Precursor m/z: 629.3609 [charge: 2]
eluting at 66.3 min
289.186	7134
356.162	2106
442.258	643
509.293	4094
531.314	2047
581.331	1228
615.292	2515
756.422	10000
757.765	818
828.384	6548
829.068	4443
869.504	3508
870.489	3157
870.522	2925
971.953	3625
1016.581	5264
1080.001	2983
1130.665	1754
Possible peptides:
1) QIFLPQELAAK (99%)
Modifications: none; Chemical formula: C59H96N14O16; Mass error: -4.5 ppm; Matched intensity: 43%; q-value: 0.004; Organism: Flavobacterium johnsoniae; Observed mass: 1256.707 Da; Cleavage: one end was not made by the enzyme
Matched peaks:
289.186  y3
531.314  y5
756.422  y7
869.504  y8
1016.581  y9

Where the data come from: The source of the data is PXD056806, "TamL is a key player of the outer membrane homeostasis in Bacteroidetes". Sample species: Flavobacterium johnsoniae. The sample: medium: CYE medium. Digestion of the proteins employed trypsin. The measurements were made on timsTOF Pro.